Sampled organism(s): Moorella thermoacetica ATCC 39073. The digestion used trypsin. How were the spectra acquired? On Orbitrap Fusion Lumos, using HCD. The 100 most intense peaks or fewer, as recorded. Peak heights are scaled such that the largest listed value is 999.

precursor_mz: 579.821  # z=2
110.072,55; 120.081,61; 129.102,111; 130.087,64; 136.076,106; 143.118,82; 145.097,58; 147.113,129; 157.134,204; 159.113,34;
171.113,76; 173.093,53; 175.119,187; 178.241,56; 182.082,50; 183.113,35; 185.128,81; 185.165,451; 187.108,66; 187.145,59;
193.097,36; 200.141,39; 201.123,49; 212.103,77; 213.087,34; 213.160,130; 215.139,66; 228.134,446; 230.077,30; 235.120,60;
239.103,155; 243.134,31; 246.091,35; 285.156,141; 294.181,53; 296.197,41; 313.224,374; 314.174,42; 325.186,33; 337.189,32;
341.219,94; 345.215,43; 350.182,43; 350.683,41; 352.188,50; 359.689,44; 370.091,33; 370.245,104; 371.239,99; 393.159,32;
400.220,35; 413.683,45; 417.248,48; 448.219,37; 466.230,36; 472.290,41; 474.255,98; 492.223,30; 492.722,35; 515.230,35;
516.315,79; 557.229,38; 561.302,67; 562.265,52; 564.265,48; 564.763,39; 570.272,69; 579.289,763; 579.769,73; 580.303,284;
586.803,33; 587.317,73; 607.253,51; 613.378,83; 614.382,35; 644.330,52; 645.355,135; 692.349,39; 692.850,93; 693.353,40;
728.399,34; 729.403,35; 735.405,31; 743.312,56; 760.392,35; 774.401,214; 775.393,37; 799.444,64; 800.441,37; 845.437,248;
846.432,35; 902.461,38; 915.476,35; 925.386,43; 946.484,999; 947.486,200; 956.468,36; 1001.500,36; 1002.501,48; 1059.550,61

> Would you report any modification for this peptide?
None.

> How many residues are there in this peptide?
A total of 10 residues.

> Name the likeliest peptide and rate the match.
VITAEEVIER
Certainty: 0.99
Competing matches: none in contention

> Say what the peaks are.
y1 = 175.119, y3 = 417.248, y4 = 516.315, y5 = 645.355, y6 = 774.401, y7 = 845.437, y8 = 946.484, b2 = 213.160, y3-17 = 400.220, y5-18^2 = 314.174, b3-18 = 296.197, a2 = 185.165, y8 iso1 = 947.486
Likely co-fragmented peptide: LPNIPHASVPDGLSDADNKPVR, charge 4, m/z 578.81; its peaks: b3 = 325.186, y3 = 371.239, y5 = 613.378, y7 = 799.444, y9 = 1001.500